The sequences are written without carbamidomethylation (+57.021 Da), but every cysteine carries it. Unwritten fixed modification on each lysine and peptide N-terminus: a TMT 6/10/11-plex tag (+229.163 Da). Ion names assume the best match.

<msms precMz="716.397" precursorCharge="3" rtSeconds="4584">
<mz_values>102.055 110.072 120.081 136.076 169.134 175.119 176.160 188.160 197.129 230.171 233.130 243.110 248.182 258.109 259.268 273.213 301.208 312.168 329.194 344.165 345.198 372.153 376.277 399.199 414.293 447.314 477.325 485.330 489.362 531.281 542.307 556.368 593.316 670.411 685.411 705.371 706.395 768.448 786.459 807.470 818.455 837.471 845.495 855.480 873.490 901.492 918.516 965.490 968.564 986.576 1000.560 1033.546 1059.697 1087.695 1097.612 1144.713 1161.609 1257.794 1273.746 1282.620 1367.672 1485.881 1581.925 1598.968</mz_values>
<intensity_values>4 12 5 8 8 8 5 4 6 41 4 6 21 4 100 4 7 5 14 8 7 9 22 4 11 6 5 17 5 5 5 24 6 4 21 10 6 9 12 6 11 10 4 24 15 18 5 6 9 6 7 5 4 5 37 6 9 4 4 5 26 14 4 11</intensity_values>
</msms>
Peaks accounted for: y1 +R (175.12) | y3 +PG (329.19) | y5 +NV (542.31) | y6 +Y (705.37) | y7 +L (818.46) | y8 +M(+15.99) (965.49) | y10 +PV (1161.61) | b1 +A (301.21) | b2 +I (414.29) | b3 +A (485.33) | b4 +A (556.37) | b5 +E (685.41) | b6 +T (786.46) | b7 +S (873.49) | b8 +L (986.58) | y3-NH3 (312.17) | y8-CH4SO (901.49) | y9-CH4SO (1000.56) | y10-CH4SO (1097.61) | b6-H2O (768.45) | b7-H2O (855.48) | b8-H2O (968.56) | a1 (273.21) | a7 (845.50) | internal-PVM(+15.99) (344.17) | imm(E) (102.06) | imm(Y) (136.08) | whole tag (230.17)
Best match: AIAAETSLPVM(+15.99)LYNVPGR
Posterior probability: 0.99
Explained intensity: 49%
Protein match: 4-hydroxy-tetrahydrodipicolinate synthase (dapA, Q04796)
Organism: Bacillus subtilis
Residues whose order the peaks leave open: P9-V10, N14-V15, P16-G17

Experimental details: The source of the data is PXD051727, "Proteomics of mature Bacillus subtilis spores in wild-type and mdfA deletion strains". Sample: Bacillus subtilis PY79. Sample conditions: strain: PY79; material: mature spores; extract: high pH reversed-phase peptide fraction; fraction: 5. Digestion protease: trypsin. Measured on Orbitrap Fusion.